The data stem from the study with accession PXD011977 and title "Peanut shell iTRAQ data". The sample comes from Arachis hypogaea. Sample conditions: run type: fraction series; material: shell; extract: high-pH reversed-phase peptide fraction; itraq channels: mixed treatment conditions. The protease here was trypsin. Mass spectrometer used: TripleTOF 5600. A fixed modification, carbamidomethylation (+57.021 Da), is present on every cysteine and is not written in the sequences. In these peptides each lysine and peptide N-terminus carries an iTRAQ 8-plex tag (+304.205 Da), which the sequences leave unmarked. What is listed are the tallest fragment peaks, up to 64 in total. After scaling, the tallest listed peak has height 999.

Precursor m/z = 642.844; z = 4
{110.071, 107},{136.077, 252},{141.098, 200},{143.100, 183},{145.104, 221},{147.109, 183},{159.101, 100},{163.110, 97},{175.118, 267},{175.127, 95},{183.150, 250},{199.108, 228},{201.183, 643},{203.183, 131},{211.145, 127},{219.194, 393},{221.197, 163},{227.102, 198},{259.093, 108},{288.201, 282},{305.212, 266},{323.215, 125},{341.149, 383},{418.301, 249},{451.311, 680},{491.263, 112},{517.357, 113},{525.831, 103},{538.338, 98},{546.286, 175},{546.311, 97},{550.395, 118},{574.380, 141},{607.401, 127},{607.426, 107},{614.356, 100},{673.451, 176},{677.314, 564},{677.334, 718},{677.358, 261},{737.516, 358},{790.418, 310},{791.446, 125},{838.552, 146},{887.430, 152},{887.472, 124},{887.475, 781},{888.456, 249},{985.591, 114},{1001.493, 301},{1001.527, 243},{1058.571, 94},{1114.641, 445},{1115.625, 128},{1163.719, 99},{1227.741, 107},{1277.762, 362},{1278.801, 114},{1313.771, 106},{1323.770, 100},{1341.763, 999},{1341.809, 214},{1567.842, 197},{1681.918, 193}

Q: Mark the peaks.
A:
- 175.12: y1
- 288.20: y2
- 546.29: y4
- 677.33: y5
- 790.42: y6
- 887.47: y7
- 1001.49: y8
- 737.52: b1
- 838.55: b2
- 985.59: b3
- 1114.64: b4
- 1227.74: b5
- 614.36: b5^2
- 1341.76: b6
- 1567.84: b8
- 1681.92: b9
- 1163.72: b5-CH4SO
- 1277.76: b6-CH4SO
- 1323.77: b6-H2O
- 1313.77: a6
- 305.21: tag ion

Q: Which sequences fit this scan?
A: KTM[Oxidation]EINPENPIMEELR
Probability: 99%

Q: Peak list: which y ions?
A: y1, y2, y4, y5, y6, y7 and y8.

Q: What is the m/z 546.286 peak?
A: The peak at m/z 546.286 belongs to y4, i.e. the last 4 residues (EELR), charge 1+.

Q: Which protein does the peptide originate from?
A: Histidine kinase/HSP90-like ATPase domain-containing protein (Ahy_A07g031110, A0A445C2X2), residues 603 to 618; it is shared, with other genes numbering 3.

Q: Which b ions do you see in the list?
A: b1, b2, b3, b4, b5, b6, b8 and b9.